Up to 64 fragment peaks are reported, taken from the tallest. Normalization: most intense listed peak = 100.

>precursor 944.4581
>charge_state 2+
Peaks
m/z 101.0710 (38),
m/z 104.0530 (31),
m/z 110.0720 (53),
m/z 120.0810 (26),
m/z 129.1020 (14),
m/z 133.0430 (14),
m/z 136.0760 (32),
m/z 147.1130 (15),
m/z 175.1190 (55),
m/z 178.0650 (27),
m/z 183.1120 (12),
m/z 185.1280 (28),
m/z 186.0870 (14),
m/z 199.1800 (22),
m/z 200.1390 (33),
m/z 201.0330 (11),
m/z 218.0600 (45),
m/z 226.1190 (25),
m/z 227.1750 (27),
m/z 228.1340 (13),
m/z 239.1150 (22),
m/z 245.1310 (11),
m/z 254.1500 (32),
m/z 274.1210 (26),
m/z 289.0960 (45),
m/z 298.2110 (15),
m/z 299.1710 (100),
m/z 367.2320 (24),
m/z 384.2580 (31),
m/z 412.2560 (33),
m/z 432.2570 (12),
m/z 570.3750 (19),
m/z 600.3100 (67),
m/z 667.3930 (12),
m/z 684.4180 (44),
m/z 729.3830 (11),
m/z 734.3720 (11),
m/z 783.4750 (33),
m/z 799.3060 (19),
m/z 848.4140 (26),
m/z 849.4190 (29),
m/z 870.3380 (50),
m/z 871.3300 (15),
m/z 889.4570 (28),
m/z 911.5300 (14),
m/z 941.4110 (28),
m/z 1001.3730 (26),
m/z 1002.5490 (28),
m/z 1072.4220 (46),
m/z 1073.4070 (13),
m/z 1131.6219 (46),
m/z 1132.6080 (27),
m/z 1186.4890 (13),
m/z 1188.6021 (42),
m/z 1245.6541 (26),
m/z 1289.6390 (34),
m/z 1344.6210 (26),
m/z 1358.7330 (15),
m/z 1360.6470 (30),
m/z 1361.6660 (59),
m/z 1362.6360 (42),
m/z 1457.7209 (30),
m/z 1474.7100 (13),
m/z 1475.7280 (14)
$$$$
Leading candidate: GC(cam)VNPATGELTLQDSIGR - probable, 90%
Precursor mass error: -7.4 ppm
Explained intensity: 18%
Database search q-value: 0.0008
Source protein: Uncharacterized protein (NCU04932, V5INP0)
Neutral mass: 1886.902 Da
Peaks accounted for: [(175.1190, "y_1"), (432.2570, "y_4"), (889.4570, "y_8"), (1002.5490, "y_9"), (1131.6219, "y_10"), (1188.6021, "y_11"), (729.3830, "y_14(2+)"), (218.0600, "b_2"), (101.0710, "imm(Q)"), (133.0430, "imm(C(cam))")]

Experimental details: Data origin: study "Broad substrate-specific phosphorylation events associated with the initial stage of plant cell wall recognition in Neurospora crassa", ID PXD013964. Organism(s): Neurospora crassa. Sample details: strain: FGSC 2489; genotype: wild type; medium: Vogel's salts, pre-grown on 2% sucrose; treatment: glucomannodextrins; dose: 2 mM; time: 2 minute. Protease for the digest: trypsin. Recorded on Q Exactive.